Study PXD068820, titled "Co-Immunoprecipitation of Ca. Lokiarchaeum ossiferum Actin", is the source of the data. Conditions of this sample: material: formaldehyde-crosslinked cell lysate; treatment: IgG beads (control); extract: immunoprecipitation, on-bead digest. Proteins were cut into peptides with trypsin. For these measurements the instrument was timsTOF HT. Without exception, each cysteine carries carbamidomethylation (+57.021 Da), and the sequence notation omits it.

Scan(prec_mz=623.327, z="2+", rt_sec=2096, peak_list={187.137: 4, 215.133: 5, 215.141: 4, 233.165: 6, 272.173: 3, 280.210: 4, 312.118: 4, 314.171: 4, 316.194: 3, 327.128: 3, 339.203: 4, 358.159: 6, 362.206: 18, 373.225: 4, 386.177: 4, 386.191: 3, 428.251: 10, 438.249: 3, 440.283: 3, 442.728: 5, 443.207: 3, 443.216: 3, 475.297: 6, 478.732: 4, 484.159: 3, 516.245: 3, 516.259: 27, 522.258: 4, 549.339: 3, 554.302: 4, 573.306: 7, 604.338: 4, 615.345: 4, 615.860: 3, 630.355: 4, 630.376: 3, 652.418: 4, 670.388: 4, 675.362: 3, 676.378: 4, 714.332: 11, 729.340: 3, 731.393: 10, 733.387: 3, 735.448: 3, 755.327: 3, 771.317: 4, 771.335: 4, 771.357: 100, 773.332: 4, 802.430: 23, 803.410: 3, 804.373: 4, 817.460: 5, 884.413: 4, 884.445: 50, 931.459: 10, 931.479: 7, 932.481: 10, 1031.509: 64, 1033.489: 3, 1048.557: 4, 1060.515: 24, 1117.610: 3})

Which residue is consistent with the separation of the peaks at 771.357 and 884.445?
That is a gap of 113.088, so it matches leucine or isoleucine (L/I) (residue mass 113.084).

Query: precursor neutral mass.
1244.639 Da, calculated as (m/z − 1.00728) × 2.

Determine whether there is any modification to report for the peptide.
Nope.

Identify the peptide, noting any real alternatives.
TIFIGCEHIR, probability 99%

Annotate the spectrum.
- 554.302: y4
- 714.332: y5
- 771.357: y6
- 386.177: y6^2
- 884.445: y7
- 442.728: y7^2
- 1031.509: y8
- 516.259: y8^2
- 215.141: b2
- 362.206: b3
- 475.297: b4
- 484.159: int. GCEH

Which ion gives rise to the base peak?
The annotation at m/z 771.357 is y6, which stands for the last 6 residues (GCEHIR), charge 1+.

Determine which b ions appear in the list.
b2, b3 and b4.